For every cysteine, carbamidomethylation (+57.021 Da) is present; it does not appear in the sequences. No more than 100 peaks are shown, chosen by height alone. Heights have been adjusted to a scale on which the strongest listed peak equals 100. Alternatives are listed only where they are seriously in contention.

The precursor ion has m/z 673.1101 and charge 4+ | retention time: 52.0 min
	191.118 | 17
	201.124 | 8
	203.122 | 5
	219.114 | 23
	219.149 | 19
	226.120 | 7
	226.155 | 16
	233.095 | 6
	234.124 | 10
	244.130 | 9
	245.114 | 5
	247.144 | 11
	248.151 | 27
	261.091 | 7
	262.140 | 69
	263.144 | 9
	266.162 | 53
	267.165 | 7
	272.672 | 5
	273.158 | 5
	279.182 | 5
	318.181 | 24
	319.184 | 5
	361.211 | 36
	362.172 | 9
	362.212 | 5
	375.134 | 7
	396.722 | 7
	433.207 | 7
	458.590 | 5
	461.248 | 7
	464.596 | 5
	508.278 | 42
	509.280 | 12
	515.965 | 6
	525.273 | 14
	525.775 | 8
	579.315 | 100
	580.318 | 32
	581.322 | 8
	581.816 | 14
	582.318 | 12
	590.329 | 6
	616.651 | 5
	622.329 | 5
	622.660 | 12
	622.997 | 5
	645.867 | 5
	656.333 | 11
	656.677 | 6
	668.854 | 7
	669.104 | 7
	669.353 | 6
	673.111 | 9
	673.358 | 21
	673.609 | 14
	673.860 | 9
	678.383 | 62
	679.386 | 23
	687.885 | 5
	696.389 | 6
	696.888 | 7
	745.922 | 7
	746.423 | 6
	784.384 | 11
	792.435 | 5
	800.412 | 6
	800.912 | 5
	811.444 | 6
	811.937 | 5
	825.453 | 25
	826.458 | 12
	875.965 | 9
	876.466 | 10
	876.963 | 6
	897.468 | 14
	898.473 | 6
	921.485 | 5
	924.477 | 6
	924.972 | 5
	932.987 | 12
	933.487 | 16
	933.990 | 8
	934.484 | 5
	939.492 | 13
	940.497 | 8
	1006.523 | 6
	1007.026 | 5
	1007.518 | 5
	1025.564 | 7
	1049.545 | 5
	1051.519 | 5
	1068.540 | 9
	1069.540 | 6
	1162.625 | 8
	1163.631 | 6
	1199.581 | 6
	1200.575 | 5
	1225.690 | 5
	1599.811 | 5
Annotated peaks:
262.140  y2 +DK
361.211  y3 +V
508.278  y4 +F
579.315  y5 +A
678.383  y6 +V
825.453  y7 +F
939.492  y8 +N
1068.540  y9 +E
1199.581  y10 +M
266.162  b2 +HK
792.435  b7
396.722  b7++
921.485  b8 +E
461.248  b8++
1049.545  b9 +Q
525.273  b9++
1162.625  b10 +L
581.816  b10++
645.867  b11++ +K
696.389  b12++ +T
464.596  b12+++
745.922  b13++ +V
811.444  b14++ +M
875.965  b15++ +E
932.987  b16++ +N
622.329  b16+++
1006.523  b17++ +F
244.130  y2-H2O
245.114  y2-NH3
1051.519  y9-NH3
248.151  b2-H2O
272.672  b5-H2O++
924.477  b16-NH3++
668.854  parent-NH3++++
673.111  parent++++
191.118  int(AF-CO)
201.124  int(TV)
219.114  int(AF)
219.149  int(FV-CO)
226.155  int(KP)
233.095  int(ME-CO)
247.144  int(FV)
261.091  int(ME)
318.181  int(FVA)
362.172  int(FVD)
375.134  int(MEN)
433.207  int(AFVD)
263.144  y2 M+1
267.165  b2 M+1
319.184  int(FVA) M+1
362.212  y3 M+1
509.280  y4 M+1
525.775  b9++ M+1
580.318  y5 M+1
581.322  y5 M+2
582.318  b10++ M+1
622.660  b16+++ M+1
622.997  b16+++ M+2
669.104  parent-NH3++++ M+1
669.353  parent-NH3++++ M+2
673.358  parent++++ M+1
673.609  parent++++ M+2
673.860  parent++++ M+3
679.386  y6 M+1
696.888  b12++ M+1
746.423  b13++ M+1
826.458  y7 M+1
876.466  b15++ M+1
876.963  b15++ M+2
924.972  b16-NH3++ M+1
933.487  b16++ M+1
933.990  b16++ M+2
934.484  b16++ M+3
940.497  y8 M+1
1007.026  b17++ M+1
1069.540  y9 M+1
1163.631  b10 M+1
1200.575  y10 M+1
ID: HKPKATEEQLKTVMENFVAFVDK, secure, 99%
Modified residues: none; Mass error: +6.2 ppm; Backbone bonds with an ion: 16 of 22; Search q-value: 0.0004; Species: Bos taurus; Measured neutral mass: 2688.411 Da; Residues the ladder does not order: H1-K2, P3-E7, D22-K23

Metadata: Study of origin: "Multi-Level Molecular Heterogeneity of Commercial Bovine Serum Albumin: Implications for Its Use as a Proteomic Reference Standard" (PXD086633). The biological source of the sample is Bos taurus. The study characterises molecular heterogeneity of commercial bovine serum albumin preparations used as proteomic reference standards, including co-purified plasma and milk proteins, genetic variants, non-enzymatic modifications and non-specific proteolysis. Preparations from several commercial suppliers were digested and analysed by nanoflow LC-MS/MS, one run per supplier. Denatured in 6 M guanidine-HCl with DTT, alkylated with iodoacetamide, desalted, trypsin digested overnight (50:1), C18 desalted; 1 pmol analysed by nanoflow LC-MS/MS on a Q Exactive. Proteins were proteolysed with trypsin. The mass spectrometer used was Q Exactive, with HCD as the fragmentation method.